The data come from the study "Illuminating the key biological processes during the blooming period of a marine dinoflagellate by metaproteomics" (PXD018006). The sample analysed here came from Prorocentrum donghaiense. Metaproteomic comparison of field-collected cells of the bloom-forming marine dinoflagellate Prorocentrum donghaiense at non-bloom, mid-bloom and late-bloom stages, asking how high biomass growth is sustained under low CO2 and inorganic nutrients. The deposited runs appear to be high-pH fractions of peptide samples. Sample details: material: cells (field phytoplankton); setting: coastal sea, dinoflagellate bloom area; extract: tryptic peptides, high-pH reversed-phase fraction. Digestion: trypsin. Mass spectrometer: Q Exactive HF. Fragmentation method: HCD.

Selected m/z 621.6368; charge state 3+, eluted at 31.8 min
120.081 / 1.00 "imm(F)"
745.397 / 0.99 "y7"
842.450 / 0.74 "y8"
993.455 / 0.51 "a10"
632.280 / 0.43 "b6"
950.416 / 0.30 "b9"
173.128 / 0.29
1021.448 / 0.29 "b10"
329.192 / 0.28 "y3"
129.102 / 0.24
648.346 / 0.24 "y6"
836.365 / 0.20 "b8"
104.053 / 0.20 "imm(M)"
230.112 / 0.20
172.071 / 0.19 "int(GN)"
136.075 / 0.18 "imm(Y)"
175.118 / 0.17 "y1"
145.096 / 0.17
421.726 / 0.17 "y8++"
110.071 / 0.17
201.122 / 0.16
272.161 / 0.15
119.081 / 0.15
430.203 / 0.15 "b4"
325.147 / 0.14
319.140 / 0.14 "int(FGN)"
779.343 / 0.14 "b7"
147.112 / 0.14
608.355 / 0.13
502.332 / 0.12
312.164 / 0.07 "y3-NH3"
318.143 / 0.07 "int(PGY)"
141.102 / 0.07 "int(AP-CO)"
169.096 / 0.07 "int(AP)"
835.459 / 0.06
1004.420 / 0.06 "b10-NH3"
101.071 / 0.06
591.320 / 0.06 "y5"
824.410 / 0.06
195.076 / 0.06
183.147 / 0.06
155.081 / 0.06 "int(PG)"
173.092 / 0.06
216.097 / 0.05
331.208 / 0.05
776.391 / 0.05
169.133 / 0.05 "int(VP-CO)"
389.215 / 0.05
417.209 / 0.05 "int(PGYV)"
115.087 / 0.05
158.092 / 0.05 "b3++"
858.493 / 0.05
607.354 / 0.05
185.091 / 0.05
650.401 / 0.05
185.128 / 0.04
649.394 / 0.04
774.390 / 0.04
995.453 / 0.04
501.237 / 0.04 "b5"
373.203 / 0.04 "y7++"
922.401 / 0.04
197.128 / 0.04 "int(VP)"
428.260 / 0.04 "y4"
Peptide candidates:
1. RGTDAMFGNAPPGYVPGR	0.99
Mods: none
Molecular formula: C81H123N25O24S
Mass error: -0.4 ppm
Matched intensity: 70%
Bonds covered: 14 of 17
Measured neutral mass: 1861.889 Da